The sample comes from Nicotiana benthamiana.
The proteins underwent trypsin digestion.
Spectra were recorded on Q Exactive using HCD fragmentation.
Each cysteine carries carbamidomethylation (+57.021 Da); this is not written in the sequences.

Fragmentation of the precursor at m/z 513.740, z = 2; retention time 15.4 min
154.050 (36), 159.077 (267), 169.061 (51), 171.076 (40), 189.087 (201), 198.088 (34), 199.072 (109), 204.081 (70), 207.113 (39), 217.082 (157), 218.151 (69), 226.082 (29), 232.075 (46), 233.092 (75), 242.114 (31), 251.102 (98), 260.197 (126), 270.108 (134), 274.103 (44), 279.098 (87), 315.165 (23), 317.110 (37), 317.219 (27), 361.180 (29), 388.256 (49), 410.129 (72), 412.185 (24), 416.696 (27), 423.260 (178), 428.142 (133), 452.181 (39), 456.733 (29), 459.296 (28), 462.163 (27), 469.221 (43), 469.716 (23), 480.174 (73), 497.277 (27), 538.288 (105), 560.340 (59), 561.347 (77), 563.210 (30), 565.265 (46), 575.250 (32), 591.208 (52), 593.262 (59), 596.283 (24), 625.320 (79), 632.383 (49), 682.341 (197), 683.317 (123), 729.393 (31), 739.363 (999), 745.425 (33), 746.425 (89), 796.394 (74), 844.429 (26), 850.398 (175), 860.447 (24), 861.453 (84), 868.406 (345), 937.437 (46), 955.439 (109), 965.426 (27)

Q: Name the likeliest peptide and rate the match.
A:
- ASEGGSDYLK (0.99)

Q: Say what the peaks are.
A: 159.077 -> b2, 189.087 -> SE-CO internal, 199.072 -> SE-H2O internal, 217.082 -> SE internal, 251.102 -> DY-CO internal, 260.197 -> y2, 270.108 -> b3-H2O, 274.103 -> SEG internal, 279.098 -> DY internal, 317.110 -> GGSD internal, 361.180 -> y7-H2O²⁺, 423.260 -> y3, 469.221 -> y9-H2O²⁺, 538.288 -> y4, 625.320 -> y5, 682.341 -> y6, 739.363 -> y7, 850.398 -> y8-H2O, 868.406 -> y8, 955.439 -> y9

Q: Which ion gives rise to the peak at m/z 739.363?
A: The peak at m/z 739.363 comes from y7, that is, the last 7 residues (GGSDYLK), charge 1+.

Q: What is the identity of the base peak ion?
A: That peak, m/z 739.363, is y7: the last 7 residues (GGSDYLK), charge 1+.